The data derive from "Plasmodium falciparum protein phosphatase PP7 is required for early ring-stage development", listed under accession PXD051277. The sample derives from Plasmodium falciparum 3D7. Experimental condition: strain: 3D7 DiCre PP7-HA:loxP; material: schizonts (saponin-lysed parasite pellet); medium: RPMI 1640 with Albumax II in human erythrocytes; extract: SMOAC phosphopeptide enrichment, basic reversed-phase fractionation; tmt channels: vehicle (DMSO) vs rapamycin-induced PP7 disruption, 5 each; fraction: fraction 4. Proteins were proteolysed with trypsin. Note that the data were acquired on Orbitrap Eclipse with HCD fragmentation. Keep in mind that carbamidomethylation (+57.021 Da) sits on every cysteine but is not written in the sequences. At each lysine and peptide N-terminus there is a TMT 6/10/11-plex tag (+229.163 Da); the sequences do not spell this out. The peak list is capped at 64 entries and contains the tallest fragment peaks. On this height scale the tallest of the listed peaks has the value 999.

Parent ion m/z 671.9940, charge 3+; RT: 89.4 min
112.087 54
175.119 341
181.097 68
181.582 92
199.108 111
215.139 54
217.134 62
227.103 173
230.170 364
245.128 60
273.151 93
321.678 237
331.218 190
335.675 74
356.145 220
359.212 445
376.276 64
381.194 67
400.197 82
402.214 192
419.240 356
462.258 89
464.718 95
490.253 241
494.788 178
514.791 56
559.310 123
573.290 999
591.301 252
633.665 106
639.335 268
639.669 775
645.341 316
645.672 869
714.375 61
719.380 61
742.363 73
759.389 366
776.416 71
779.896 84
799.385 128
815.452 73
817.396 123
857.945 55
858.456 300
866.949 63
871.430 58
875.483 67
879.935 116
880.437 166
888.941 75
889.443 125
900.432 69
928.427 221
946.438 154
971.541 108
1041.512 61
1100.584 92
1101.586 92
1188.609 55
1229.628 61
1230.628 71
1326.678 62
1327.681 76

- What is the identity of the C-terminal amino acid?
  R = arginine.

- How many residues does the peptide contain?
  14 residues in total.

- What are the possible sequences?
  EMT(ph)PEEIVNSRPFR - secure

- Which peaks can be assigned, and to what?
  - 175.12: y1
- 419.24: y3
- 776.42: y6
- 875.48: y7
- 494.79: y8^2
- 559.31: y9^2
- 359.21: b1
- 490.25: b2
- 402.21: y3-NH3
- 645.34: y5-NH3
- 759.39: y6-NH3
- 858.46: y7-NH3
- 971.54: y8-NH3
- 1100.58: y9-NH3
- 1229.63: y10-NH3
- 1326.68: y11-NH3
- 573.29: b3-H3PO4
- 799.39: b5-H3PO4
- 928.43: b6-H3PO4
- 1041.51: b7-H3PO4
- 331.22: a1
- 462.26: a2
- 639.34: precursor-H3PO4^3
- 199.11: int PE-CO
- 217.13: int PF-CO
- 227.10: int PE
- 245.13: int PF
- 356.15: int PEE
- 112.09: immonium R-NH3
- 230.17: whole tag
- 1101.59: y9-NH3+i
- 1230.63: y10-NH3+i
- 1327.68: y11-NH3+i